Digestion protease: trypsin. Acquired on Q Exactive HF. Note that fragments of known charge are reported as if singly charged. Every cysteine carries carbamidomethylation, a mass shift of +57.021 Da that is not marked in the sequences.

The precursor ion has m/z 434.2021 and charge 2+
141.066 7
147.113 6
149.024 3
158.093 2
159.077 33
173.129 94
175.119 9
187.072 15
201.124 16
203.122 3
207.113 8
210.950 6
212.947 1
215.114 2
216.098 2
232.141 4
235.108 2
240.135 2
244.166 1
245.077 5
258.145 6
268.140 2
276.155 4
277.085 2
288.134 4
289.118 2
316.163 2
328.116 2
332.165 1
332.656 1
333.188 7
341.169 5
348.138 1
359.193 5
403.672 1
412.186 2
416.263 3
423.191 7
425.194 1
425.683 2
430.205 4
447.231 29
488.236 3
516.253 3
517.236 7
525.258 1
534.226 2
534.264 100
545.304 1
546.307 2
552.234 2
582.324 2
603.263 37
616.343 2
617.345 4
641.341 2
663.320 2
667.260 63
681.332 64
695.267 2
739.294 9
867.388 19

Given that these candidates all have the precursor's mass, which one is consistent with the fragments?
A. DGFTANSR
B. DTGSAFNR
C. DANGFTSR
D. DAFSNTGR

Answer: D
Matching b and y ions: 2 for A, 1 for B, 4 for C and 8 for D.

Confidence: 99%
Identified fragments: 175.119 y1 +R, 232.141 y2 +G, 333.188 y3 +T, 447.231 y4 +N, 534.264 y5 +S, 681.332 y6 +F, 341.169 y6++, 187.072 b2 +DA, 158.093 y1-NH3, 215.114 y2-NH3, 316.163 y3-NH3, 430.205 y4-NH3, 516.253 y5-H2O, 517.236 y5-NH3, 663.320 y6-H2O, 332.165 y6-H2O++, 332.656 y6-NH3++, 159.077 a2, 425.194 p-H2O++, 207.113 internal-FS-CO, 216.098 internal-NT, 235.108 internal-FS